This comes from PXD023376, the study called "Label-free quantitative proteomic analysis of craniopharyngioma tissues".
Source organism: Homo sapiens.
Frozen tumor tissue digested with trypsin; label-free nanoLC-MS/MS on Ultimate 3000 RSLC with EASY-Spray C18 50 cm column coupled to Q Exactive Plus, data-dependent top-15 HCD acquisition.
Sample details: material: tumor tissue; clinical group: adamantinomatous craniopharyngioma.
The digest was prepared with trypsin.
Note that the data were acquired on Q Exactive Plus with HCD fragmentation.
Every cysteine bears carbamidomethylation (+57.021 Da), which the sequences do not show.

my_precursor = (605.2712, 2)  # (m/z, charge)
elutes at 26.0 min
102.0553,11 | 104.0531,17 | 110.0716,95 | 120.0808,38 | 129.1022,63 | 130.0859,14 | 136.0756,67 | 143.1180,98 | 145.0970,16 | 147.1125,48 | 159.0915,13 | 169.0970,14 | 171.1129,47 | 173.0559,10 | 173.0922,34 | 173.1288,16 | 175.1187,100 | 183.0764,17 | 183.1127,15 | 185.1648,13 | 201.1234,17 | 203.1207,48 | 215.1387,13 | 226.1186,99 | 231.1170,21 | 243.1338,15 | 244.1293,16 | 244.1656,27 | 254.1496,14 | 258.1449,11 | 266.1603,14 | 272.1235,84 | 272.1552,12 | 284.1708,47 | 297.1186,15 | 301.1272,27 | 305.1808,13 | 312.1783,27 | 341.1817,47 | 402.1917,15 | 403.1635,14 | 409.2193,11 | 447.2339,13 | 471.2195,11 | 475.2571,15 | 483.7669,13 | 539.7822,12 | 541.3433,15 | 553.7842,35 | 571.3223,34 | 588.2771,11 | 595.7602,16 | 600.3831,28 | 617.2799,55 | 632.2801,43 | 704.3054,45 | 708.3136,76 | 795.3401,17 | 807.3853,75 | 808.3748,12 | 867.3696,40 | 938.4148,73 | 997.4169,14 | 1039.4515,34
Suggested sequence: GDVMVTCYHK
Conf.: 0.99
Formula: C51H80N14O16S2 | Mass error: -3.3 ppm | Bond coverage: 7 of 9
Marked peaks: 104.0531 (imm(M)), 110.0716 (imm(H)), 129.1022 (y1-H2O), 130.0859 (y1-NH3), 136.0756 (imm(Y)), 147.1125 (y1), 173.0559 (b2), 244.1293 (a3), 266.1603 (y2-H2O), 272.1235 (b3), 284.1708 (y2), 403.1635 (b4), 447.2339 (y3), 708.3136 (y5), 807.3853 (y6), 938.4148 (y7)